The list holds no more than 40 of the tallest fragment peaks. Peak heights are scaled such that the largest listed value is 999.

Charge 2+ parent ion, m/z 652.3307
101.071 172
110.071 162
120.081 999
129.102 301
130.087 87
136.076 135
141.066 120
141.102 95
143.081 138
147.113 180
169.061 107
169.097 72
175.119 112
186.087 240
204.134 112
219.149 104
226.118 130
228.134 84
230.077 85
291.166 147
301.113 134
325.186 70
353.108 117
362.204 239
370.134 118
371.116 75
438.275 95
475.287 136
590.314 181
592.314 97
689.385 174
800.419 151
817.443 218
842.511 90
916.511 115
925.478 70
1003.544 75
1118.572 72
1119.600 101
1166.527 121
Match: ANDSVQVDIASGK
ID confidence: 0.99
Chemical formula: C53H90N16O22
Monoisotopic mass: 1302.6416 Da
Precursor mass error: +4.1 ppm
Explained intensity: 53%
Backbone bonds with an ion: 11 of 12
Measured neutral mass: 1302.647 Da
Interpreted peaks:
101.07  immonium Q
129.10  y1-H2O
130.09  y1-NH3
147.11  y1
169.06  b2-NH3
186.09  b2
204.13  y2
228.13  internal-VQ
230.08  internal-ND
291.17  y3
301.11  b3
362.20  y4
370.13  b4-H2O
371.12  b4-NH3
475.29  y5
590.31  y6
689.39  y7
800.42  y8-NH3
817.44  y8
916.51  y9
1003.54  y10
1118.57  y11

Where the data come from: Taxonomy: Drosophila melanogaster. Protein digestion was performed with trypsin. Acquisition details: instrument Q Exactive, fragmentation HCD.